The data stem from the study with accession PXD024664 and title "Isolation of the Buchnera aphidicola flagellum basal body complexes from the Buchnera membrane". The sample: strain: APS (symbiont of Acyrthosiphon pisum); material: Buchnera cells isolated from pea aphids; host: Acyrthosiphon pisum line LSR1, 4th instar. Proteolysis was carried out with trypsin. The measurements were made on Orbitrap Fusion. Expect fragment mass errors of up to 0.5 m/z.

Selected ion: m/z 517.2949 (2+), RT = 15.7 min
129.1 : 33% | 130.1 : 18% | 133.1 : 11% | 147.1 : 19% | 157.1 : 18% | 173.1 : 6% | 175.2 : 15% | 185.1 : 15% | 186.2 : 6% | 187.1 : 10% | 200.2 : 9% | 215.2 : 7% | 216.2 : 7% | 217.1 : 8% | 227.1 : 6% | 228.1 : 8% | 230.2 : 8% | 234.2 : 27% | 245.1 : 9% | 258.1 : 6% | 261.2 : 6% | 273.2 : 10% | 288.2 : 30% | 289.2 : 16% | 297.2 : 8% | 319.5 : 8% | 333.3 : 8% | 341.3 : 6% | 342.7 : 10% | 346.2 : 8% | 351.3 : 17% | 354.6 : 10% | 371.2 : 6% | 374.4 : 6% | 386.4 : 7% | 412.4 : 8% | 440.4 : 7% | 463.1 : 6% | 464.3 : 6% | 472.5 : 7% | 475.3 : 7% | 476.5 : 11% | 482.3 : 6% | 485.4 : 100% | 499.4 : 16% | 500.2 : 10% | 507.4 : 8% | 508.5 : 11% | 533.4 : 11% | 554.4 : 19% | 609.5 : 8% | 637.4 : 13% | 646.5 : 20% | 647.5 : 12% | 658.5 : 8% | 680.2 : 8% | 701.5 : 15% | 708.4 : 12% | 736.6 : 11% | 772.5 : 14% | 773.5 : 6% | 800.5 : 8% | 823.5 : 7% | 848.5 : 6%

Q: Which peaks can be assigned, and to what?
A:
m/z 129.1: a1
m/z 147.1: y1
m/z 217.1: y2-NH3
m/z 234.2: y2
m/z 333.3: y3
m/z 440.4: b4
m/z 463.1: y4-NH3
m/z 508.5: prec-H2O²⁺
m/z 554.4: b5
m/z 701.5: b6
m/z 800.5: b7

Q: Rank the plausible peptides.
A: RGLLNM[+15.9949]VSK
Confidence: 99%

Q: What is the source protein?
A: Small ribosomal subunit protein uS15 (rpsO, P57455), residues 54 to 62.

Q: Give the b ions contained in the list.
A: b4, b5, b6 and b7.

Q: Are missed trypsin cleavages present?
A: 1; cleavage was missed after R1.

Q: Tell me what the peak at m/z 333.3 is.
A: m/z 333.3 is y3: the last 3 residues (VSK), charge 1+.